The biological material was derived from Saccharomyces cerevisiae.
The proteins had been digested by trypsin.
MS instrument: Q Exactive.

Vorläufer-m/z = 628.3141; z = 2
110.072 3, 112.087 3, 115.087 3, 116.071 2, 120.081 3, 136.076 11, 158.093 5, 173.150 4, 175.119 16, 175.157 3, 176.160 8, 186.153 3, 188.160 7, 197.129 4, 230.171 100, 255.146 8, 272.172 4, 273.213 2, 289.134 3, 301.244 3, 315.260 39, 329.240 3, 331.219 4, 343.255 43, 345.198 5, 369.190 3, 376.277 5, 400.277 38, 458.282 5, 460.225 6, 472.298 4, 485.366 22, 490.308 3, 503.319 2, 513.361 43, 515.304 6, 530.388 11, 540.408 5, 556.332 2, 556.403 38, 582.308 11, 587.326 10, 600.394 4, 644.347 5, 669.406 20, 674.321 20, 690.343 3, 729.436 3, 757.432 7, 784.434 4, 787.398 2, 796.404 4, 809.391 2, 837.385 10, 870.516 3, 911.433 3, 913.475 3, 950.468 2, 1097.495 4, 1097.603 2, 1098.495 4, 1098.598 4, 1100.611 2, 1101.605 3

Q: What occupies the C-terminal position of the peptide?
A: R, that is, arginine.

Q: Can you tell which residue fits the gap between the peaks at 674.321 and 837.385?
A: The gap equals 163.064 and corresponds to tyrosine (Y), which has a residue mass of 163.063.

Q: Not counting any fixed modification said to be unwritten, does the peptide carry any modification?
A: Yes, it has a TMT 6/10/11-plex tag on the N-terminus.

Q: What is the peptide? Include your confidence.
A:
#1 [TMT6plex]-DDVDYIMR: 99%

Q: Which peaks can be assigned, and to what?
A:
ion	m/z
cleaved tag	230.171
b4	674.321
y1	175.119
immonium Y	136.076
y4	582.308
b5	837.385
b2	460.225
y1-NH3	158.093
b1	345.198
y6	796.404
immonium R-NH3	112.087
y7	911.433
y2-NH3	289.134
b6	950.468
a5	809.391

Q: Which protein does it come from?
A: Carbamoyl phosphate synthase arginine-specific large chain (CPA2, P03965), residues 1053 to 1060.

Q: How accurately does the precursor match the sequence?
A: Compared with the calculated m/z (628.3131), the error amounts to +1.5 ppm.

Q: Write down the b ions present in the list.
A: b1, b2, b4, b5 and b6.